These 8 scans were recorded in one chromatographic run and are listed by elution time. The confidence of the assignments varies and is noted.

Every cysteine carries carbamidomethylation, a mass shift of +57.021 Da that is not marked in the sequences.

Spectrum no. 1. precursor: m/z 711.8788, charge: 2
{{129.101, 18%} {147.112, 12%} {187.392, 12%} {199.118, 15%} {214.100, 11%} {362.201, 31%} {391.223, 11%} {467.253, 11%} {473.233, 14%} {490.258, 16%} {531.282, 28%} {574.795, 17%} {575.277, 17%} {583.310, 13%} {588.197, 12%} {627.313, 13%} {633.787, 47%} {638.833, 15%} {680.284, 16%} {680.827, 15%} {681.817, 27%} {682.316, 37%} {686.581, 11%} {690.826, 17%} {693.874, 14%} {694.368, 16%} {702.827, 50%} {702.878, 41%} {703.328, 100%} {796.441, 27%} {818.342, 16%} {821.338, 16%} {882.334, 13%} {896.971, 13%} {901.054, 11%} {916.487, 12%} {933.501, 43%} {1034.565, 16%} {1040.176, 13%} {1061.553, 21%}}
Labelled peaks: y1 147.112; y3 362.201; y4 490.258; y5 627.313; b1 199.118; b6 796.441; b7 933.501; b7++ 467.253; b8 1061.553; b8++ 531.282; b9++ 574.795; b10++ 638.833; y1-H2O 129.101; y4-NH3 473.233; precursor-H2O++ 702.878
ID: (ac)-RHAILYHQSQK (likely)

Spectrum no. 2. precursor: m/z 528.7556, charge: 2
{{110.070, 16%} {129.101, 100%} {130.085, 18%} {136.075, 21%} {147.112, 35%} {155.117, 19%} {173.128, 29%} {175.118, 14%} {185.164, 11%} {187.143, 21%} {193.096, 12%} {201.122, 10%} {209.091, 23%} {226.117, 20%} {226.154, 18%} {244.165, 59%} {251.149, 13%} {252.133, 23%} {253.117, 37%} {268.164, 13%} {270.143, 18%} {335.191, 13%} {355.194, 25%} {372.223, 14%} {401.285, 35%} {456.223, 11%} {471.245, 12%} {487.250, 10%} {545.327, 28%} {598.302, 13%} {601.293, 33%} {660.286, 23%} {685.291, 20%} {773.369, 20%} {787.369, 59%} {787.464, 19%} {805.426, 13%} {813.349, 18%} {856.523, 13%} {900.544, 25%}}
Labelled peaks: y1 147.112; y2 244.165; y3 372.223; y4 487.250; y5 601.293; y6 787.369; b2 270.143; b3 456.223; b5 685.291; b6 813.349; y1-H2O 129.101; y1-NH3 130.085; y2-H2O 226.154; y3-NH3 355.194; b2-H2O 252.133; b2-NH3 253.117; int(QP) 226.117
ID: (+26)-DKWNDQPK (very likely)

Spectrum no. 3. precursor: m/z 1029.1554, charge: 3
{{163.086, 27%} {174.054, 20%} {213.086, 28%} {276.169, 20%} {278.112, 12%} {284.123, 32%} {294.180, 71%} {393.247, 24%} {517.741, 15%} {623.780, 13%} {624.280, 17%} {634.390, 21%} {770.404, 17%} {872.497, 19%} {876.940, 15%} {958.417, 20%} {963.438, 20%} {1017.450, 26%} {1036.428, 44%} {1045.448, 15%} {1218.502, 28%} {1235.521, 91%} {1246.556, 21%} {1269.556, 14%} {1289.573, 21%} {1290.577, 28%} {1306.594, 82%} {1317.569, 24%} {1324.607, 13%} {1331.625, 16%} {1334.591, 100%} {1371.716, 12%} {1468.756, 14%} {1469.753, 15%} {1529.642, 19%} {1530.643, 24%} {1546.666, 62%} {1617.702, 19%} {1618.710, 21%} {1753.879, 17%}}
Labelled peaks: y2 294.180; y3 393.247; y6 634.390; y8 872.497; y12 1371.716; y13 1468.756; y14++ 770.404; b2 278.112; b9 1036.428; b12 1235.521; b13 1334.591; b15 1546.666; b16 1617.702; b25++ 1290.577; y2-H2O 276.169; b12-NH3 1218.502; b13-NH3 1317.569; b15-NH3 1529.642; a1 163.086; a13 1306.594; int(PD) 213.086; int(PDA) 284.123; y13 isotope 1469.753; b15-NH3 isotope 1530.643; b16 isotope 1618.710
ID: W(kyn)SVSGDREDAAGVPDAPSHFQHTAGLVFK (toss-up)

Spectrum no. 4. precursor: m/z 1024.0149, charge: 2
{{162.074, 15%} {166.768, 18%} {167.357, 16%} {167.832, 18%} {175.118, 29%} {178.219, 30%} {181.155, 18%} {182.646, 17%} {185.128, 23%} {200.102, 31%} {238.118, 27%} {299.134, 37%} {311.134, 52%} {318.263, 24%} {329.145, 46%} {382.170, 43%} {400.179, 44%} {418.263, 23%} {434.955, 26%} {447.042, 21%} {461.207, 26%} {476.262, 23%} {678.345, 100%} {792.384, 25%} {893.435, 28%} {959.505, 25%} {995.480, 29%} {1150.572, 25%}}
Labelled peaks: y6 678.345; y7 792.384; y8 893.435; y11 1150.572; y19++ 959.505; b3 329.145; b4 400.179; b3-H2O 311.134; b4-H2O 382.170; int(AL) 185.128; int(AQ) 200.102; int(NPS) 299.134; int(PSLM(diox)) 461.207
ID: EAQALGVLDGVTTNPSLM(diox)AK (toss-up)

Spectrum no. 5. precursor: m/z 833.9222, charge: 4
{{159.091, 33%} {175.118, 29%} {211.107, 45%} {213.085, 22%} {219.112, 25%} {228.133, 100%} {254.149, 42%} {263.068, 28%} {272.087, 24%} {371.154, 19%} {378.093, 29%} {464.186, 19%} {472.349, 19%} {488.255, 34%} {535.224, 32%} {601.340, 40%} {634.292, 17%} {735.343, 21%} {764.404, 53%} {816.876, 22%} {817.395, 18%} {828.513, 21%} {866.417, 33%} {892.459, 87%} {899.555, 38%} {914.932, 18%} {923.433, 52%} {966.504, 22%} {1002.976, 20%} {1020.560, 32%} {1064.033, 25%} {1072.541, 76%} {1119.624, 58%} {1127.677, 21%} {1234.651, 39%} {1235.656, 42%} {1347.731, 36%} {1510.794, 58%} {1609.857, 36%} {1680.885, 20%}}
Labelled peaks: y1 175.118; y4 488.255; y5 601.340; y6 764.404; y7 892.459; y8 1020.560; y9 1119.624; y10 1234.651; y11 1347.731; y12 1510.794; y13 1609.857; y16++ 966.504; y18++ 1072.541; b2 228.133; y18-NH3++ 1064.033; b2-NH3 211.107; int(PN(deam)) 213.085; int(FA) 219.112; int(PN(deam)NH) 464.186; int(PN(deam)NHA) 535.224; int(PN(deam)NHAV) 634.292; y10 isotope 1235.656
ID: VQLSDSVFAIEPN(deam)NHAVYLDVKQYLANQR (very likely); else VQLSDSVFAIEPNN(deam)HAVYLDVKQYLANQR (long shot)

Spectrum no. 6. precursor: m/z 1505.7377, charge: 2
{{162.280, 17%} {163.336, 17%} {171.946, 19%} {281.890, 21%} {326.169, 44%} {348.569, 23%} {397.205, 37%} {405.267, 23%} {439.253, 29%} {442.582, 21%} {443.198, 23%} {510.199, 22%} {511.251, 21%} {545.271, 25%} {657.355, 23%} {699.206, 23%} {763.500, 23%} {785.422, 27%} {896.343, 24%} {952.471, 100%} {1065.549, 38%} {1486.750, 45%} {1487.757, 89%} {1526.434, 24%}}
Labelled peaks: y8 952.471; y9 1065.549; b4 439.253; b6 657.355; b7 785.422; int(PVE) 326.169; int(PVEA) 397.205
ID: IPVEAFQNFDEEQAVNIISNTFNIEK with an M+1 precursor (toss-up)

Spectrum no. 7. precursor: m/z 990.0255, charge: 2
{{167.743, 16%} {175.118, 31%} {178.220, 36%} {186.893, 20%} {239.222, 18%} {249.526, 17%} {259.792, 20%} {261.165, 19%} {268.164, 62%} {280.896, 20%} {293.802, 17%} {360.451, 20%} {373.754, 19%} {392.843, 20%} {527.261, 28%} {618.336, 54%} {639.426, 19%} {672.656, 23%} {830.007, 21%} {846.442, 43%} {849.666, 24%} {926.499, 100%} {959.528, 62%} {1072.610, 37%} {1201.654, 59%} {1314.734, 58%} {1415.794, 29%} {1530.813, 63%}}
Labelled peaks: y1 175.118; y5 618.336; y7 846.442; y8 959.528; y9 1072.610; y10 1201.654; y11 1314.734; y12 1415.794; y13 1530.813; b3-H2O 268.164
ID: ATLYN(deam)TIELLLDCALVR (very likely)

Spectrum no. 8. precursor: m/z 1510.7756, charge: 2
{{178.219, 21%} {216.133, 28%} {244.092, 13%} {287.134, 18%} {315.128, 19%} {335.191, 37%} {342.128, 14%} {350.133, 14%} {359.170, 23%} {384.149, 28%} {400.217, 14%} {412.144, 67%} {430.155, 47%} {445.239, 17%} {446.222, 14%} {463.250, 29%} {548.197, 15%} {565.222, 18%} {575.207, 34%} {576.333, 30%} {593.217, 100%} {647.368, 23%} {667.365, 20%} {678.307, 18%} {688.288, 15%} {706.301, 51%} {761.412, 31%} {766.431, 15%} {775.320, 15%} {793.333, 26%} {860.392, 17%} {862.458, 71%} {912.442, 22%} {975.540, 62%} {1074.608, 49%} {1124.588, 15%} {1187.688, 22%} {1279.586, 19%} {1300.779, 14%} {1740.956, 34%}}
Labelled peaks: y3 335.191; y4 463.250; y5 576.333; y6 647.368; y7 761.412; y8 862.458; y9 975.540; y10 1074.608; y11 1187.688; y12 1300.779; y16 1740.956; b3 244.092; b4 315.128; b5 430.155; b6 593.217; b7 706.301; b8 793.333; b12 1279.586; b16++ 860.392; y2-H2O 216.133; y4-H2O 445.239; y4-NH3 446.222; b5-H2O 412.144; b6-H2O 575.207; b7-H2O 688.288; b8-H2O 775.320; a4 287.134; a6 565.222; a7 678.307; int(PDE) 342.128; int(ADY) 350.133; int(PFN) 359.170; int(ITNA) 400.217; int(PDEVLL) 667.365
ID: N(deam)GAADYISKPFNPDEVLLVITNALQTSK with an M+1 precursor (very likely)

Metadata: The sample material stems from Flavobacterium johnsoniae UW101. Sample details: strain: UW101; material: soluble fraction; extract: SDS-PAGE gel bands, trypsin digest. For digestion, trypsin was used. Spectra were acquired on Orbitrap Fusion Lumos.